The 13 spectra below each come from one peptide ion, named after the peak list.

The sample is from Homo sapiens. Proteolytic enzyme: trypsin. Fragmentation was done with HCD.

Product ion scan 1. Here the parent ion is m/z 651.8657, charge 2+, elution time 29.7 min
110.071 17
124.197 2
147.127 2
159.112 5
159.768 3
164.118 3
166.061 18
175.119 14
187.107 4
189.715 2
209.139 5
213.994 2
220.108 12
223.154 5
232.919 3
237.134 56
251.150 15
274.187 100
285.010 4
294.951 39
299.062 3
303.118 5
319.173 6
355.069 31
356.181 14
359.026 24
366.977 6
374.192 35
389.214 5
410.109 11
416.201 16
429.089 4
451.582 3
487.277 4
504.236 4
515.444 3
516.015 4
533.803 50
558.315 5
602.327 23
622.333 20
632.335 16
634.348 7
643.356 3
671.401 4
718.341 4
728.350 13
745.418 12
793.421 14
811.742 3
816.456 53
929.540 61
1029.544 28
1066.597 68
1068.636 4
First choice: VHHLALKDDVR
Conf.: 99%
Formula: C57H95N19O16
Cleavages seen: 10 of 10
Organism: Homo sapiens
Order not shown by the fragments: none
Labelled peaks: 175.119 is y1+, 274.187 is y2+, 389.214 is y3+, 504.236 is y4+, 632.335 is y5+, 745.418 is y6+, 816.456 is y7+, 929.540 is y8+, 1066.597 is y9+, 533.803 is y9++, 602.327 is y10++, 237.134 is b2+, 374.192 is b3+, 487.277 is b4+, 558.315 is b5+, 671.401 is b6+, 1029.544 is b9+, 356.181 is b3-H2O+, 209.139 is a2+, 643.356 is precursor-NH3++, 223.154 is HL-CO internal, 251.150 is HL internal, 110.071 is imm. H

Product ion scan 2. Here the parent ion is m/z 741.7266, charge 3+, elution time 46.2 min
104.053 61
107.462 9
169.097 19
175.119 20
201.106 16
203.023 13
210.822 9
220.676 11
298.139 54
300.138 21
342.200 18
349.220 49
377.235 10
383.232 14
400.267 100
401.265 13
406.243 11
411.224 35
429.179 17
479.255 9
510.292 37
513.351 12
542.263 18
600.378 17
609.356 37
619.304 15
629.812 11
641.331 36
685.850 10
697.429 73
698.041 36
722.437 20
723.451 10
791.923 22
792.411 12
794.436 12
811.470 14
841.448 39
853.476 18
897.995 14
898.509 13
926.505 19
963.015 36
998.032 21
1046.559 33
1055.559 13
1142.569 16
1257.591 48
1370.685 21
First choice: MPAEIVVLLDSEDNPSLPKR
Conf.: 99%
Formula: C97H163N25O32S
Cleavages seen: 17 of 19
Organism: Homo sapiens
Order not shown by the fragments: V7-L8, P18-K19
Labelled peaks: 175.119 is y1+, 400.267 is y3+, 513.351 is y4+, 600.378 is y5+, 697.429 is y6+, 349.220 is y6++, 811.470 is y7+, 406.243 is y7++, 926.505 is y8+, 1055.559 is y9+, 1142.569 is y10+, 1257.591 is y11+, 1370.685 is y12+, 685.850 is y12++, 791.923 is y14++, 841.448 is y15++, 897.995 is y16++, 998.032 is y18++, 1046.559 is y19++, 698.041 is y19+++, 300.138 is b3+, 429.179 is b4+, 542.263 is b5+, 641.331 is b6+, 853.476 is b8+, 794.436 is y7-NH3+, 201.106 is a2+, 169.097 is PA internal, 298.139 is PAE internal, 342.200 is EIV internal, 411.224 is PAEI internal, 510.292 is PAEIV internal, 609.356 is PAEIVV internal, 104.053 is imm. M

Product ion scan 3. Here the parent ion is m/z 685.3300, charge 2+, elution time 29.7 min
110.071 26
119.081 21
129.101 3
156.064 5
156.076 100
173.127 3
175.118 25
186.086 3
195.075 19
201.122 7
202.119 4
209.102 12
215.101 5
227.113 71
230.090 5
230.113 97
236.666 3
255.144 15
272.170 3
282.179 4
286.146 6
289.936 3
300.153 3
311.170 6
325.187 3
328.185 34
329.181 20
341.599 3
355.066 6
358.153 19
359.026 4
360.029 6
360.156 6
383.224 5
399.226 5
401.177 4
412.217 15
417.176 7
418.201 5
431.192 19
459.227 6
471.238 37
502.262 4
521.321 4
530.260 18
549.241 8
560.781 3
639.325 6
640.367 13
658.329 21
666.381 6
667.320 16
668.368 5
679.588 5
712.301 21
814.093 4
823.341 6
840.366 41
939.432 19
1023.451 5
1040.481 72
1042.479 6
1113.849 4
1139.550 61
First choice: TQVTVQYMQDR via the M+1 peak
Conf.: 90%
Formula: C57H93N17O20S
Cleavages seen: 8 of 10
Organism: Homo sapiens
Order not shown by the fragments: T1-Q2, Q9-D10
Labelled peaks: 175.118 is y1+, 418.201 is y3+, 549.241 is y4+, 712.301 is y5+, 840.366 is y6+, 939.432 is y7+, 1040.481 is y8+, 1139.550 is y9+, 230.113 is b2+, 329.181 is b3+, 401.177 is y3-NH3+, 823.341 is y6-NH3+, 1023.451 is y8-NH3+, 311.170 is b3-H2O+, 412.217 is b4-H2O+, 202.119 is a2+, 173.127 is VT-CO internal, 201.122 is VT internal

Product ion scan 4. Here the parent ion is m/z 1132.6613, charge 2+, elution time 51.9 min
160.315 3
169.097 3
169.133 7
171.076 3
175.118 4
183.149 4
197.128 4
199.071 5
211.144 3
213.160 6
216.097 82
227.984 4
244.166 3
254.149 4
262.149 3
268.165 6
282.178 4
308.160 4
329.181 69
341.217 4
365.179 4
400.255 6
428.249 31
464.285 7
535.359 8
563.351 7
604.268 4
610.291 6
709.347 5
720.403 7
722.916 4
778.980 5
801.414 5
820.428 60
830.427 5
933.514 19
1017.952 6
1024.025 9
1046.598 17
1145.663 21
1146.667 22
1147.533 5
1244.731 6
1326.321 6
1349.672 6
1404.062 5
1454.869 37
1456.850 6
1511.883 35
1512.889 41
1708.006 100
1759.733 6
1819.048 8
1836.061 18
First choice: SQLVQPVGPLVVLLPLAGGYSR via the M+1 peak
Conf.: 90%
Formula: C105H175N27O28
Cleavages seen: 14 of 21
Organism: Homo sapiens
Order not shown by the fragments: S1-Q2, P6-V7, P9-L10, P15-L16, A17-Y20
Labelled peaks: 175.118 is y1+, 262.149 is y2+, 610.291 is y6+, 820.428 is y8+, 933.514 is y9+, 1046.598 is y10+, 1145.663 is y11+, 1244.731 is y12+, 1454.869 is y14+, 1511.883 is y15+, 1708.006 is y17+, 1836.061 is y18+, 216.097 is b2+, 329.181 is b3+, 428.249 is b4+, 1819.048 is y18-NH3+, 199.071 is b2-NH3+, 400.255 is a4+, 169.133 is PV-CO internal, 183.149 is PL-CO internal, 197.128 is PV internal, 211.144 is PL internal, 213.160 is LV internal, 254.149 is PVG internal, 268.165 is GPL internal, 282.178 is PLA internal, 341.217 is QLV internal, 464.285 is PVGPL internal, 563.351 is PVGPLV internal, 1146.667 is y11+ 13C, 1512.889 is y15+ 13C

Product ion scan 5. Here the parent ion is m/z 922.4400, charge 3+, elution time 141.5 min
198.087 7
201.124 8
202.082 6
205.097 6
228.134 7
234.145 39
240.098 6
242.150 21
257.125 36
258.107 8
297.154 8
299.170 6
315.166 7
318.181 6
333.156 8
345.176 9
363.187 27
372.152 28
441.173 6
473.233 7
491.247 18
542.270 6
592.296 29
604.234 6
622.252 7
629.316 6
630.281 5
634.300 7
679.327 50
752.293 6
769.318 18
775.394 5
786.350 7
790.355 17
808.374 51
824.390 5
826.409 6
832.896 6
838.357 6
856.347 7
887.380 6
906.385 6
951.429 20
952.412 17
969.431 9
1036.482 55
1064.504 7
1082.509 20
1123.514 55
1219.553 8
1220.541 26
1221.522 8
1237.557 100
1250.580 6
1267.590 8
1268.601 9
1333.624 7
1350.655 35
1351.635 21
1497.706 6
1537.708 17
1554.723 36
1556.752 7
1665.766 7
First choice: NAADSYFSLLQGFINSLDESTQESK via the M+1 peak
Conf.: 90%
Formula: C120H182N30O45
Cleavages seen: 19 of 24
Organism: Homo sapiens
Order not shown by the fragments: N1-A3, S5-Y6, L17-D18, S24-K25
Labelled peaks: 234.145 is y2+, 363.187 is y3+, 491.247 is y4+, 592.296 is y5+, 679.327 is y6+, 808.374 is y7+, 1036.482 is y9+, 1123.514 is y10+, 1237.557 is y11+, 1350.655 is y12+, 1497.706 is y13+, 1554.723 is y14+, 257.125 is b3+, 372.152 is b4+, 622.252 is b6+, 769.318 is b7+, 856.347 is b8+, 969.431 is b9+, 1082.509 is b10+, 1267.590 is b12+, 345.176 is y3-H2O+, 473.233 is y4-H2O+, 790.355 is y7-H2O+, 1219.553 is y11-H2O+, 1220.541 is y11-NH3+, 1333.624 is y12-NH3+, 1537.708 is y14-NH3+, 1665.766 is y15-NH3+, 832.896 is y15-H2O++, 240.098 is b3-NH3+, 441.173 is b5-H2O+, 604.234 is b6-H2O+, 752.293 is b7-NH3+, 951.429 is b9-H2O+, 952.412 is b9-NH3+, 1064.504 is b10-H2O+, 1250.580 is b12-NH3+, 201.124 is SL internal, 202.082 is NS internal, 205.097 is GF internal, 228.134 is IN internal, 242.150 is LQ internal, 258.107 is QE internal, 297.154 is INS-H2O internal, 299.170 is LQG internal, 315.166 is INS internal, 318.181 is GFI internal, 333.156 is QGF internal, 1268.601 is b12+ 13C

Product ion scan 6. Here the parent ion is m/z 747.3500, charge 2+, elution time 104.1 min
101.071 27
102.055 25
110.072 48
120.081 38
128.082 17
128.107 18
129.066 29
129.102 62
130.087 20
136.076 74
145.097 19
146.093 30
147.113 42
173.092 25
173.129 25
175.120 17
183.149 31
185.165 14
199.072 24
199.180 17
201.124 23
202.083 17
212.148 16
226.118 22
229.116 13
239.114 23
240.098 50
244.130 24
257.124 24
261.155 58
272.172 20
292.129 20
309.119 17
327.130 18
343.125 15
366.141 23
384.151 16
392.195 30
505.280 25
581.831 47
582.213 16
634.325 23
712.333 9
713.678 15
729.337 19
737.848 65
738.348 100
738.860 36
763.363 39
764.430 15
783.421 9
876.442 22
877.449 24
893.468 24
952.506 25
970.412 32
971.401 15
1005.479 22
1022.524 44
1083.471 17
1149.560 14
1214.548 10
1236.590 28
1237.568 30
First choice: QQSGSELEELMNK via the M+1 peak
Conf.: 90%
Formula: C60H101N17O25S
Cleavages seen: 10 of 12
Organism: Homo sapiens
Order not shown by the fragments: G4-S5
Labelled peaks: 147.113 is y1+, 261.155 is y2+, 392.195 is y3+, 505.280 is y4+, 634.325 is y5+, 763.363 is y6+, 876.442 is y7+, 1005.479 is y8+, 1149.560 is y10+, 1236.590 is y11+, 257.124 is b2+, 129.102 is y1-H2O+, 130.087 is y1-NH3+, 244.130 is y2-NH3+, 239.114 is b2-H2O+, 240.098 is b2-NH3+, 327.130 is b3-NH3+, 384.151 is b4-NH3+, 712.333 is b7-H2O+, 970.412 is b9-H2O+, 971.401 is b9-NH3+, 1214.548 is b11-H2O+, 101.071 is a1+, 737.848 is precursor-H2O++, 738.348 is precursor-NH3++, 102.055 is imm. E, 877.449 is y7+ 13C

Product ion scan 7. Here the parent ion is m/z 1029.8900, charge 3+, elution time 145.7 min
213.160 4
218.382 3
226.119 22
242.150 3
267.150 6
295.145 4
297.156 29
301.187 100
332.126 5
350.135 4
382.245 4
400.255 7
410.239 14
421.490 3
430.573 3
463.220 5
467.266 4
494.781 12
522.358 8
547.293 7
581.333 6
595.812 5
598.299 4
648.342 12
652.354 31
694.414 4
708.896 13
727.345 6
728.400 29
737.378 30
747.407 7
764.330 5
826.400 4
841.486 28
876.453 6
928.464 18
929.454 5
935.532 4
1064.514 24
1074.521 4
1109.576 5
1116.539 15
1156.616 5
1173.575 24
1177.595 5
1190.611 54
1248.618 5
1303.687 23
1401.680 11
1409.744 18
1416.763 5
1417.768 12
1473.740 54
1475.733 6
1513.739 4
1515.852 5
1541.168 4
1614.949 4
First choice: FPLDAAIIFSDILVVPQALGMEVTM(+15.99)VPGK
Conf.: 98%
Formula: C143H231N31O40S2
Cleavages seen: 16 of 28
Organism: Homo sapiens
Order not shown by the fragments: F1-I7, F9-D11, P16-Q17, G20-M21, P27-K29
Labelled peaks: 301.187 is y3+, 400.255 is y4+, 547.293 is y5+, 648.342 is y6+, 747.407 is y7+, 876.453 is y8+, 1064.514 is y10+, 1177.595 is y11+, 1248.618 is y12+, 1473.740 is y14+, 737.378 is y14++, 728.400 is b7+, 841.486 is b8+, 1190.611 is b11+, 1303.687 is b12+, 1416.763 is b13+, 1515.852 is b14+, 382.245 is y4-H2O+, 1409.744 is y14-CH4SO+, 213.160 is LV internal, 226.119 is PQ internal, 242.150 is ALG internal, 297.156 is PQA internal, 332.126 is FSD-H2O internal, 350.135 is FSD internal, 410.239 is PQAL internal, 463.220 is IFSD internal, 581.333 is PLDAAI internal, 598.299 is PQALGM internal

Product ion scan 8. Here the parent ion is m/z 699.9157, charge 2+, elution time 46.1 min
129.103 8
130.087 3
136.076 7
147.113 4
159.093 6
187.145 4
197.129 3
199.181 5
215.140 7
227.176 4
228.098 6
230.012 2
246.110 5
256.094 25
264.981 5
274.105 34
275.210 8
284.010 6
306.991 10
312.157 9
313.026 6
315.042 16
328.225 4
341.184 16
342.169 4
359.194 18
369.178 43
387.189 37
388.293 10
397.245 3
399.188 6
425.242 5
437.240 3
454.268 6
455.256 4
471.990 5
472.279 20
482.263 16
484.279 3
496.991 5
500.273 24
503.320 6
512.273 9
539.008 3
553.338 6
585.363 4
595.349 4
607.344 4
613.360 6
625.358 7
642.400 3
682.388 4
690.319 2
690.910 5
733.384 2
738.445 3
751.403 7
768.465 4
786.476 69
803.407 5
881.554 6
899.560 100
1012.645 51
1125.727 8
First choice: N(+0.98)GTLILSPVDIKK
Conf.: 99%
Formula: C63H111N15O20
Cleavages seen: 9 of 12
Organism: Homo sapiens
Order not shown by the fragments: G2-T3, S7-V9
Labelled peaks: 147.113 is y1+, 275.210 is y2+, 388.293 is y3+, 503.320 is y4+, 786.476 is y7+, 899.560 is y8+, 1012.645 is y9+, 1125.727 is y10+, 642.400 is y12++, 274.105 is b3+, 387.189 is b4+, 500.273 is b5+, 613.360 is b6+, 129.103 is y1-H2O+, 130.087 is y1-NH3+, 585.363 is y5-NH3+, 768.465 is y7-H2O+, 881.554 is y8-H2O+, 256.094 is b3-H2O+, 369.178 is b4-H2O+, 482.263 is b5-H2O+, 595.349 is b6-H2O+, 246.110 is a3+, 359.194 is a4+, 472.279 is a5+, 690.910 is precursor-H2O++, 187.145 is TL-CO internal, 197.129 is PV internal, 199.181 is LI-CO internal, 215.140 is TL internal, 227.176 is LI internal, 312.157 is PVD internal, 328.225 is TLI internal, 397.245 is LSPV internal, 399.188 is SPVD internal, 425.242 is PVDI internal, 553.338 is PVDIK internal

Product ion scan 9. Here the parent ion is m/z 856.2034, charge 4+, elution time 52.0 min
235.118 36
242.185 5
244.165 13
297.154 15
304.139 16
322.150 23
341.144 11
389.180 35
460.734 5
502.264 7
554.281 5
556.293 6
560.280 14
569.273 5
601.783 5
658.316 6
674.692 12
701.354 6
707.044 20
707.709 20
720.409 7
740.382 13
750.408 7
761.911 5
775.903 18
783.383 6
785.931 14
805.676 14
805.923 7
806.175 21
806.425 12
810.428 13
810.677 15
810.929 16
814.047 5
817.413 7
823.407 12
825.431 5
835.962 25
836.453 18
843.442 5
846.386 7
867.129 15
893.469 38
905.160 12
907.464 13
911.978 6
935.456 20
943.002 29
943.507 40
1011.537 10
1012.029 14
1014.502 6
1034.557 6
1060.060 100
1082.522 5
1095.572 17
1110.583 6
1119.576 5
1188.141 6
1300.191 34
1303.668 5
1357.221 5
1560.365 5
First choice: SPHPYQLPQALAPHVDFVGGLHRFPPTSSLR
Conf.: 90%
Formula: C158H237N45O41
Cleavages seen: 10 of 30
Organism: Homo sapiens
Order not shown by the fragments: S1-H3, P4-L7, Q9-A10, F17-R31
Labelled peaks: 835.962 is y15++, 893.469 is y16++, 943.002 is y17++, 1011.537 is y18++, 674.692 is y18+++, 1060.060 is y19++, 707.044 is y19+++, 1095.572 is y20++, 1300.191 is y24++, 867.129 is y24+++, 322.150 is b3+, 823.407 is b7+, 460.734 is b8++, 560.280 is b10++, 1303.668 is b12+, 740.382 is y7-NH3+, 304.139 is b3-H2O+, 810.428 is b15-NH3++, 235.118 is PH internal, 297.154 is PQA internal, 389.180 is PYQ internal, 502.264 is PYQL internal, 810.929 is b15-NH3++ 13C, 943.507 is y17++ 13C

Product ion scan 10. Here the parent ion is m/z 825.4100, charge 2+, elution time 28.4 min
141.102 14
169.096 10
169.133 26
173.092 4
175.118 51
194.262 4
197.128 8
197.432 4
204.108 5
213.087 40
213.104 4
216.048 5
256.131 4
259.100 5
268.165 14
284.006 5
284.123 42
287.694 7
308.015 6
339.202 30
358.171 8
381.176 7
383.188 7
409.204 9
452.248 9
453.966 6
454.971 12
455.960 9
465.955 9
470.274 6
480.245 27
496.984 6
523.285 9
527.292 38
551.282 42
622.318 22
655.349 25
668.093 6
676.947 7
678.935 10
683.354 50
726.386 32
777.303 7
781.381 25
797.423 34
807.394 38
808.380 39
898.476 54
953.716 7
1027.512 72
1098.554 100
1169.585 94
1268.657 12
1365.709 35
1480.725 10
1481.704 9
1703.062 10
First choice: APDPVAAETAAQGPTPR via the M+1 peak
Conf.: 90%
Formula: C70H113N21O25
Cleavages seen: 13 of 16
Organism: Homo sapiens
Order not shown by the fragments: A1-P2, P14-P16
Labelled peaks: 175.118 is y1+, 470.274 is y4+, 527.292 is y5+, 655.349 is y6+, 726.386 is y7+, 797.423 is y8+, 898.476 is y9+, 1027.512 is y10+, 1098.554 is y11+, 1169.585 is y12+, 1268.657 is y13+, 1365.709 is y14+, 683.354 is y14++, 1480.725 is y15+, 169.096 is b2+, 284.123 is b3+, 381.176 is b4+, 480.245 is b5+, 551.282 is b6+, 622.318 is b7+, 141.102 is a2+, 256.131 is a3+, 452.248 is a5+, 523.285 is a6+, 169.133 is PV-CO internal, 173.092 is TA internal, 197.128 is PV internal, 213.087 is PD internal, 268.165 is PVA internal, 339.202 is PVAA internal, 409.204 is PDPV internal

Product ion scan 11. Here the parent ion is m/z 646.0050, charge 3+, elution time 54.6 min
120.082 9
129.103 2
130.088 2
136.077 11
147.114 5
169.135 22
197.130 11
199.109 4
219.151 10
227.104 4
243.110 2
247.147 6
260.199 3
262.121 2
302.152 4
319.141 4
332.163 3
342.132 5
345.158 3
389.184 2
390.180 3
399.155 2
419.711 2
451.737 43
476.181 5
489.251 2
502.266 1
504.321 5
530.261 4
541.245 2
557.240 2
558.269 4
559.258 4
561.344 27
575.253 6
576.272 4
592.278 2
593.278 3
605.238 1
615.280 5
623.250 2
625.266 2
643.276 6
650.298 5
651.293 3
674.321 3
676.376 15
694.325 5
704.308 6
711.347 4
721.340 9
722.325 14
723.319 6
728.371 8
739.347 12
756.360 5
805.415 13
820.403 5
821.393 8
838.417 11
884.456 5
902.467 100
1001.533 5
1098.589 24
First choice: VFNGASYVPVPEDGPFLK
Conf.: 99%
Formula: C92H134N20O26
Cleavages seen: 12 of 17
Organism: Homo sapiens
Order not shown by the fragments: V1-F2, N3-A5, S6-Y7, P15-F16
Labelled peaks: 147.114 is y1+, 260.199 is y2+, 504.321 is y4+, 561.344 is y5+, 676.376 is y6+, 805.415 is y7+, 902.467 is y8+, 451.737 is y8++, 1001.533 is y9+, 1098.589 is y10+, 247.147 is b2+, 489.251 is b5+, 739.347 is b7+, 838.417 is b8+, 129.103 is y1-H2O+, 130.088 is y1-NH3+, 884.456 is y8-H2O+, 558.269 is b6-H2O+, 559.258 is b6-NH3+, 721.340 is b7-H2O+, 722.325 is b7-NH3+, 820.403 is b8-H2O+, 821.393 is b8-NH3+, 219.151 is a2+, 711.347 is a7+, 169.135 is VP-CO internal, 197.130 is VP internal, 199.109 is PE-CO internal, 227.104 is PE internal, 243.110 is NGA internal, 262.121 is FN internal, 302.152 is GPF internal, 319.141 is FNG internal, 342.132 is PED internal, 390.180 is FNGA internal, 399.155 is PEDG internal, 643.276 is PEDGPF internal, 120.082 is imm. F, 136.077 is imm. Y

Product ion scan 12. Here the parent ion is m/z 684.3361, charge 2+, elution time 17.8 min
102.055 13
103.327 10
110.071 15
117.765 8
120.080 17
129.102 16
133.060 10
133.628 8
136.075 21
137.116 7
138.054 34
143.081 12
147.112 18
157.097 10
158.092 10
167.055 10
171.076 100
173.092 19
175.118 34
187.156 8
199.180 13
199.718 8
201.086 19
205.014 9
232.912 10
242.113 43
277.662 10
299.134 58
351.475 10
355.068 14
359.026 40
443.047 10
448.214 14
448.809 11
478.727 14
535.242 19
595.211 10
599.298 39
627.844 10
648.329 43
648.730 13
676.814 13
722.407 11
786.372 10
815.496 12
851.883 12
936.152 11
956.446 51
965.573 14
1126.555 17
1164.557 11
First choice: (+42.01)-QAGLGNHLSGSER
Conf.: 99%
Formula: C55H90N20O21
Cleavages seen: 8 of 12
Organism: Homo sapiens
Order not shown by the fragments: G5-H7, G10-E12
Labelled peaks: 175.118 is y1+, 448.214 is y4+, 535.242 is y5+, 648.329 is y6+, 956.446 is y9+, 478.727 is y9++, 1126.555 is y11+, 599.298 is y12++, 171.076 is b1+, 242.113 is b2+, 299.134 is b3+, 158.092 is y1-NH3+, 143.081 is a1+, 102.055 is imm. E, 110.071 is imm. H

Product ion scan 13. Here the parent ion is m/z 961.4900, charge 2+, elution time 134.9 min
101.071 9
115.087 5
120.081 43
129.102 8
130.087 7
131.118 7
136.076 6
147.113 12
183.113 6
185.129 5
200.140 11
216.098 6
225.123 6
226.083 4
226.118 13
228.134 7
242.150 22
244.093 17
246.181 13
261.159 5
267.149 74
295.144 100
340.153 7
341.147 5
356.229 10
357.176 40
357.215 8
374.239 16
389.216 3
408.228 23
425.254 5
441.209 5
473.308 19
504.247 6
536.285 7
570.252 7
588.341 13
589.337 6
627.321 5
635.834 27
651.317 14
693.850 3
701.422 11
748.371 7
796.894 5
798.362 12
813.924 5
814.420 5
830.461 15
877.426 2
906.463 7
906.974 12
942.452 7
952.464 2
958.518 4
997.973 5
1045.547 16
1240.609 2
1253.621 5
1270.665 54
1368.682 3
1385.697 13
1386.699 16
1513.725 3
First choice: FFLQDPQSQELDVQVK via the M+1 peak
Conf.: 90%
Formula: C87H133N21O28
Cleavages seen: 14 of 15
Organism: Homo sapiens
Order not shown by the fragments: none
Labelled peaks: 147.113 is y1+, 246.181 is y2+, 374.239 is y3+, 473.308 is y4+, 588.341 is y5+, 701.422 is y6+, 830.461 is y7+, 958.518 is y8+, 1045.547 is y9+, 1270.665 is y11+, 635.834 is y11++, 1385.697 is y12+, 813.924 is y14++, 295.144 is b2+, 408.228 is b3+, 536.285 is b4+, 651.317 is b5+, 748.371 is b6+, 129.102 is y1-H2O+, 130.087 is y1-NH3+, 356.229 is y3-H2O+, 357.215 is y3-NH3+, 1253.621 is y11-NH3+, 627.321 is y11-NH3++, 267.149 is a2+, 952.464 is precursor-NH3++, 200.140 is VQ-CO internal, 216.098 is QS internal, 226.118 is PQ internal, 228.134 is VQ internal, 242.150 is LQ internal, 244.093 is QD internal, 261.159 is FL internal, 341.147 is QDP internal, 357.176 is LQD internal, 389.216 is FLQ internal, 441.209 is PQSQ internal, 504.247 is FLQD internal, 570.252 is PQSQE internal, 101.071 is imm. Q, 120.081 is imm. F, 814.420 is y14++ 13C, 1386.699 is y12+ 13C